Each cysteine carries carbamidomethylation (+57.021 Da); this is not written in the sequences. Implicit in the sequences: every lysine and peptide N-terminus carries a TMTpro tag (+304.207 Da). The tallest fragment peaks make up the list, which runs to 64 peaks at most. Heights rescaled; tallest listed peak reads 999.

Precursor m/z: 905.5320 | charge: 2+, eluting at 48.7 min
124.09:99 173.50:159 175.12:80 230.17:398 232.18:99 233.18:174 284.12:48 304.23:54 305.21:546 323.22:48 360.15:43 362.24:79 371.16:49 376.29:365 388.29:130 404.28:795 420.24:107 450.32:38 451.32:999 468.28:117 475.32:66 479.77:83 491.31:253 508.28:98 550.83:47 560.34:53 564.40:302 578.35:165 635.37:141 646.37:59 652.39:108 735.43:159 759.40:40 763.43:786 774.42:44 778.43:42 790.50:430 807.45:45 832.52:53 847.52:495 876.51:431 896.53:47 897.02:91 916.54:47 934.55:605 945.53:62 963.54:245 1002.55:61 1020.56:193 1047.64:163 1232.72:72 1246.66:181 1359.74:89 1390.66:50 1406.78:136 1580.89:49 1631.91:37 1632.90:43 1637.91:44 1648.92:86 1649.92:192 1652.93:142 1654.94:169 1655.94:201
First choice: VSSGQISGPEIK
Estimated probability: 99%
Molecular formula: C67[13C]14H138N16[15N]4O25 | Calculated monoisotopic mass: 1809.0493 Da | Precursor error: +0.1 ppm | Intensity explained: 71% | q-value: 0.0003 | Protein: AHNAK nucleoprotein (Ahnak, A0ABK0LFP9) | Organism: Rattus norvegicus | Residues whose order the peaks leave open: P9-E10
Fragment ions: 284.12 internal GPE, 305.21 intact tag, 360.15 internal SSGQ, 371.16 internal SGPE, 376.29 a1, 404.28 b1, 451.32 y1, 491.31 b2, 560.34 b3-H2O, 564.40 y2, 578.35 b3, 635.37 b4, 735.43 a5, 763.43 b5, 790.50 y4, 847.52 y5, 876.51 b6, 896.53 precursor-H2O²⁺, 897.02 precursor-NH3²⁺, 916.54 y6-H2O, 934.55 y6, 945.53 b7-H2O, 963.54 b7, 1002.55 b8-H2O, 1020.56 b8, 1047.64 y7, 1232.72 y9, 1246.66 b10, 1359.74 b11, 1406.78 y11

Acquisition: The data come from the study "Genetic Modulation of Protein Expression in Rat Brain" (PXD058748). Species of origin: Rattus norvegicus. Whole brain lysed in urea, Lys-C and trypsin digestion, 11-plex or 16-plex TMT labelling, offline basic reversed-phase fractionation, acidic LC-MS/MS on Orbitrap Fusion. The sample: material: whole brain. Proteolysis: trypsin. Mass spectrometer Orbitrap Fusion, fragmentation HCD.